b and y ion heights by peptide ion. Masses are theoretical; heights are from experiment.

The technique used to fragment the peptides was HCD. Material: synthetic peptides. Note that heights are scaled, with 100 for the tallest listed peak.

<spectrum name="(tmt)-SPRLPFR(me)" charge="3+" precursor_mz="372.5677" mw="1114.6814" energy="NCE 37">
<data>
<pt mz="189.135" y="76" annotation="y1"/>
<pt mz="217.132" y="37" annotation="y3(2+)"/>
<pt mz="285.682" y="62" annotation="b3(2+)"/>
<pt mz="317.202" y="90" annotation="b1"/>
<pt mz="336.203" y="26" annotation="y2"/>
<pt mz="342.224" y="13" annotation="b4(2+)"/>
<pt mz="351.724" y="2" annotation="y5(2+)"/>
<pt mz="390.750" y="4" annotation="b5(2+)"/>
<pt mz="400.250" y="29" annotation="y6(2+)"/>
<pt mz="433.256" y="100" annotation="y3"/>
<pt mz="464.284" y="5" annotation="b6(2+)"/>
<pt mz="546.340" y="23" annotation="y4"/>
</data>
</spectrum>

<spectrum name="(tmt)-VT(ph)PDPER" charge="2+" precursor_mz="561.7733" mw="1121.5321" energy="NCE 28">
<data>
<pt mz="175.119" y="11" annotation="y1"/>
<pt mz="329.239" y="4" annotation="b1"/>
<pt mz="401.214" y="100" annotation="y3"/>
<pt mz="510.253" y="19" annotation="b2"/>
<pt mz="613.294" y="35" annotation="y5"/>
<pt mz="722.332" y="39" annotation="b4"/>
<pt mz="948.428" y="2" annotation="b6"/>
</data>
</spectrum>

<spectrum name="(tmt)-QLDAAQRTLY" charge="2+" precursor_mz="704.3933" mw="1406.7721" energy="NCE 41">
<data>
<pt mz="182.081" y="7" annotation="y1"/>
<pt mz="295.165" y="4" annotation="y2"/>
<pt mz="358.229" y="51" annotation="b1"/>
<pt mz="396.213" y="1" annotation="y3"/>
<pt mz="471.313" y="17" annotation="b2"/>
<pt mz="506.790" y="17" annotation="b7(2+)"/>
<pt mz="552.314" y="8" annotation="y4"/>
<pt mz="557.314" y="5" annotation="b8(2+)"/>
<pt mz="586.340" y="100" annotation="b3"/>
<pt mz="613.856" y="3" annotation="b9(2+)"/>
<pt mz="657.377" y="66" annotation="b4"/>
<pt mz="680.373" y="5" annotation="y5"/>
<pt mz="728.414" y="53" annotation="b5"/>
<pt mz="751.410" y="8" annotation="y6"/>
<pt mz="822.447" y="88" annotation="y7"/>
<pt mz="856.473" y="21" annotation="b6"/>
<pt mz="937.474" y="14" annotation="y8"/>
<pt mz="1050.558" y="15" annotation="y9"/>
</data>
</spectrum>

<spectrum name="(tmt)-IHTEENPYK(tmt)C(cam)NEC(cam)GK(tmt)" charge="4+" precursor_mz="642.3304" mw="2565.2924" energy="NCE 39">
<data>
<pt mz="240.660" y="54" annotation="b2(2+)"/>
<pt mz="291.184" y="60" annotation="b3(2+)"/>
<pt mz="297.168" y="9" annotation="y3(2+)"/>
<pt mz="343.254" y="78" annotation="b1"/>
<pt mz="355.705" y="63" annotation="b4(2+)"/>
<pt mz="376.276" y="32" annotation="y1"/>
<pt mz="420.227" y="60" annotation="b5(2+)"/>
<pt mz="433.297" y="100" annotation="y2"/>
<pt mz="477.248" y="68" annotation="b6(2+)"/>
<pt mz="480.313" y="98" annotation="b2"/>
<pt mz="524.292" y="4" annotation="b9(3+)"/>
<pt mz="525.775" y="13" annotation="b7(2+)"/>
<pt mz="538.611" y="25" annotation="y9(3+)"/>
<pt mz="581.361" y="22" annotation="b3"/>
<pt mz="593.328" y="81" annotation="y3"/>
<pt mz="677.355" y="60" annotation="y7(2+)"/>
<pt mz="710.403" y="22" annotation="b4"/>
<pt mz="722.370" y="25" annotation="y4"/>
<pt mz="758.886" y="36" annotation="y8(2+)"/>
<pt mz="785.935" y="6" annotation="b9(2+)"/>
<pt mz="807.413" y="98" annotation="y9(2+)"/>
<pt mz="836.413" y="13" annotation="y5"/>
<pt mz="839.446" y="20" annotation="b5"/>
<pt mz="864.434" y="14" annotation="y10(2+)"/>
<pt mz="865.950" y="2" annotation="b10(2+)"/>
<pt mz="928.955" y="6" annotation="y11(2+)"/>
<pt mz="953.489" y="25" annotation="b6"/>
<pt mz="996.444" y="14" annotation="y6"/>
</data>
</spectrum>

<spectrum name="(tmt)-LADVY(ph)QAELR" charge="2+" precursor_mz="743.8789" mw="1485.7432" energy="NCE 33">
<data>
<pt mz="175.119" y="61" annotation="y1"/>
<pt mz="288.203" y="100" annotation="y2"/>
<pt mz="343.254" y="56" annotation="b1"/>
<pt mz="414.291" y="32" annotation="b2"/>
<pt mz="417.246" y="11" annotation="y3"/>
<pt mz="488.283" y="7" annotation="y4"/>
<pt mz="529.318" y="93" annotation="b3"/>
<pt mz="616.341" y="4" annotation="y5"/>
<pt mz="628.387" y="29" annotation="b4"/>
<pt mz="859.371" y="11" annotation="y6"/>
<pt mz="871.416" y="14" annotation="b5"/>
<pt mz="958.439" y="53" annotation="y7"/>
<pt mz="999.475" y="14" annotation="b6"/>
<pt mz="1070.512" y="19" annotation="b7"/>
<pt mz="1073.466" y="17" annotation="y8"/>
<pt mz="1144.503" y="38" annotation="y9"/>
<pt mz="1199.555" y="41" annotation="b8"/>
<pt mz="1312.639" y="14" annotation="b9"/>
</data>
</spectrum>

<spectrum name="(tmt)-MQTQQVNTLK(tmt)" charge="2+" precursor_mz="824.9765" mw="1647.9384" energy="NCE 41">
<data>
<pt mz="361.211" y="97" annotation="b1"/>
<pt mz="376.276" y="100" annotation="y1"/>
<pt mz="489.269" y="84" annotation="b2"/>
<pt mz="489.360" y="40" annotation="y2"/>
<pt mz="590.317" y="40" annotation="b3"/>
<pt mz="590.407" y="27" annotation="y3"/>
<pt mz="704.450" y="41" annotation="y4"/>
<pt mz="718.376" y="56" annotation="b4"/>
<pt mz="803.519" y="20" annotation="y5"/>
<pt mz="846.434" y="66" annotation="b5"/>
<pt mz="931.577" y="10" annotation="y6"/>
<pt mz="945.503" y="22" annotation="b6"/>
<pt mz="1059.545" y="18" annotation="b7"/>
<pt mz="1273.677" y="2" annotation="b9"/>
<pt mz="1288.742" y="2" annotation="y9"/>
</data>
</spectrum>

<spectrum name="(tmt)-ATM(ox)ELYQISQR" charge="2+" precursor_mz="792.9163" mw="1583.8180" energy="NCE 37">
<data>
<pt mz="175.119" y="100" annotation="y1"/>
<pt mz="301.207" y="86" annotation="b1"/>
<pt mz="303.178" y="19" annotation="y2"/>
<pt mz="390.210" y="32" annotation="y3"/>
<pt mz="402.255" y="44" annotation="b2"/>
<pt mz="503.294" y="19" annotation="y4"/>
<pt mz="549.290" y="6" annotation="b3"/>
<pt mz="631.352" y="22" annotation="y5"/>
<pt mz="678.333" y="35" annotation="b4"/>
<pt mz="791.417" y="28" annotation="b5"/>
<pt mz="794.416" y="35" annotation="y6"/>
<pt mz="907.500" y="69" annotation="y7"/>
<pt mz="954.480" y="14" annotation="b6"/>
<pt mz="1036.542" y="33" annotation="y8"/>
<pt mz="1082.539" y="10" annotation="b7"/>
<pt mz="1410.714" y="7" annotation="b10"/>
</data>
</spectrum>

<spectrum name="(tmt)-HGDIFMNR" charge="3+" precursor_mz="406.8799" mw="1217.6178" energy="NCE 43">
<data>
<pt mz="175.119" y="48" annotation="y1"/>
<pt mz="184.118" y="100" annotation="b1(2+)"/>
<pt mz="212.629" y="9" annotation="b2(2+)"/>
<pt mz="270.142" y="42" annotation="b3(2+)"/>
<pt mz="289.162" y="17" annotation="y2"/>
<pt mz="367.229" y="28" annotation="b1"/>
<pt mz="420.202" y="40" annotation="y3"/>
<pt mz="424.251" y="14" annotation="b2"/>
<pt mz="539.278" y="94" annotation="b3"/>
<pt mz="567.271" y="31" annotation="y4"/>
<pt mz="652.362" y="4" annotation="b4"/>
<pt mz="680.355" y="5" annotation="y5"/>
</data>
</spectrum>

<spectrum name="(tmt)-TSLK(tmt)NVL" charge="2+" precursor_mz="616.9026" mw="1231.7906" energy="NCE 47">
<data>
<pt mz="132.102" y="3" annotation="y1"/>
<pt mz="231.170" y="19" annotation="y2"/>
<pt mz="331.218" y="55" annotation="b1"/>
<pt mz="418.250" y="100" annotation="b2"/>
<pt mz="444.800" y="20" annotation="b4(2+)"/>
<pt mz="501.821" y="35" annotation="b5(2+)"/>
<pt mz="531.334" y="45" annotation="b3"/>
<pt mz="551.355" y="4" annotation="b6(2+)"/>
<pt mz="702.471" y="27" annotation="y4"/>
<pt mz="815.555" y="8" annotation="y5"/>
<pt mz="902.587" y="11" annotation="y6"/>
</data>
</spectrum>

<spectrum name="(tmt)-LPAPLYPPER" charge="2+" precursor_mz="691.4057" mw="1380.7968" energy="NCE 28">
<data>
<pt mz="175.119" y="11" annotation="y1"/>
<pt mz="343.254" y="100" annotation="b1"/>
<pt mz="436.237" y="4" annotation="y7(2+)"/>
<pt mz="440.307" y="2" annotation="b2"/>
<pt mz="498.267" y="9" annotation="y4"/>
<pt mz="511.344" y="7" annotation="b3"/>
<pt mz="520.282" y="1" annotation="y9(2+)"/>
<pt mz="661.330" y="2" annotation="y5"/>
<pt mz="721.481" y="4" annotation="b5"/>
<pt mz="871.467" y="4" annotation="y7"/>
<pt mz="884.544" y="7" annotation="b6"/>
<pt mz="1039.557" y="39" annotation="y9"/>
<pt mz="1207.692" y="2" annotation="b9"/>
</data>
</spectrum>

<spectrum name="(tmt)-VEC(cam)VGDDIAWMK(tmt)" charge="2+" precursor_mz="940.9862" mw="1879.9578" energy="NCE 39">
<data>
<pt mz="329.239" y="68" annotation="b1"/>
<pt mz="376.276" y="100" annotation="y1"/>
<pt mz="458.281" y="69" annotation="b2"/>
<pt mz="507.316" y="70" annotation="y2"/>
<pt mz="618.312" y="56" annotation="b3"/>
<pt mz="693.396" y="50" annotation="y3"/>
<pt mz="717.380" y="26" annotation="b4"/>
<pt mz="764.433" y="34" annotation="y4"/>
<pt mz="774.402" y="8" annotation="b5"/>
<pt mz="877.517" y="26" annotation="y5"/>
<pt mz="889.429" y="32" annotation="b6"/>
<pt mz="992.544" y="16" annotation="y6"/>
<pt mz="1004.456" y="72" annotation="b7"/>
<pt mz="1107.571" y="4" annotation="y7"/>
<pt mz="1117.540" y="20" annotation="b8"/>
<pt mz="1164.592" y="11" annotation="y8"/>
<pt mz="1188.577" y="26" annotation="b9"/>
<pt mz="1263.661" y="3" annotation="y9"/>
<pt mz="1374.656" y="4" annotation="b10"/>
<pt mz="1423.691" y="3" annotation="y10"/>
<pt mz="1505.697" y="2" annotation="b11"/>
<pt mz="1552.734" y="2" annotation="y11"/>
</data>
</spectrum>